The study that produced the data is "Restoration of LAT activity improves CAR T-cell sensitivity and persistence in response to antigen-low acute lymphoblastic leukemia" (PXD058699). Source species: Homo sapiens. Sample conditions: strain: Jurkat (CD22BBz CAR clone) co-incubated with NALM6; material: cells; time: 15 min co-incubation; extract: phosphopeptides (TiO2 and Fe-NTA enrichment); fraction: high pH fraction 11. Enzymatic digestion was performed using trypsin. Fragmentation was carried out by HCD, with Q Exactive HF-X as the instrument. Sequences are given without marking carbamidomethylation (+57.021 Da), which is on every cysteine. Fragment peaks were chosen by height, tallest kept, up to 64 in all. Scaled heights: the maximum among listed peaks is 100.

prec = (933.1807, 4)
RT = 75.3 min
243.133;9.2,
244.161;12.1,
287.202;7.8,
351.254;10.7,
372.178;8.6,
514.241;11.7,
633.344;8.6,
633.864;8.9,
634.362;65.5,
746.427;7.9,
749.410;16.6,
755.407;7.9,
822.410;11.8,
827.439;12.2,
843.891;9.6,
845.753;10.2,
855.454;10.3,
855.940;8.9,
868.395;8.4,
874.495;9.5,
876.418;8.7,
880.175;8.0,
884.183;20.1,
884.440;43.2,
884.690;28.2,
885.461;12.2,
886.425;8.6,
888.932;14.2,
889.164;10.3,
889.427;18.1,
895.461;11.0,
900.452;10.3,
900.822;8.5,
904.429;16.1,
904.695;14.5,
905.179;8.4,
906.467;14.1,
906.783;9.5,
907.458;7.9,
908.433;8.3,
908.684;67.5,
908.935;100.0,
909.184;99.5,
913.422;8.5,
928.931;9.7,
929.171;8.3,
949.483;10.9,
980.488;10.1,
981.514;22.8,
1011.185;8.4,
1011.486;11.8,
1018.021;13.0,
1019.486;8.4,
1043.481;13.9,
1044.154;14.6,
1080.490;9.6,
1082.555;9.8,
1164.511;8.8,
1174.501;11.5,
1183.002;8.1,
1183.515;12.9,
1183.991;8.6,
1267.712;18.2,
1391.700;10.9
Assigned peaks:
243.133  b2
287.202  int PGK[Label:2H(4)]
351.254  y3
372.178  b3
634.362  y11^2
749.410  y13^2
855.454  y15^2
904.429  b8-H3PO4
908.684  parent-H3PO4^4
908.935  parent-H3PO4^4 13C
909.184  parent-H3PO4^4 13C2
928.931  parent-NH3^4
949.483  y17^2
981.514  y8
1018.021  y18^2
1082.555  y19^2
1183.002  b22-H3PO4^2
1267.712  y11
ID: LEEK[Label:2H(4)]SEDS[Phospho]IAGS[Phospho]GVEHSTPDTEPGK[Label:2H(4)]EESWVSIK[Label:2H(4)] - tentative, 40%; else LEEK[Label:2H(4)]S[Phospho]EDSIAGS[Phospho]GVEHSTPDTEPGK[Label:2H(4)]EESWVSIK[Label:2H(4)] - doubtful, 35%; else LEEK[Label:2H(4)]S[Phospho]EDS[Phospho]IAGSGVEHSTPDTEPGK[Label:2H(4)]EESWVSIK[Label:2H(4)] - doubtful, 10%
The fragments leave the site open.
Measured neutral mass: 3728.694 Da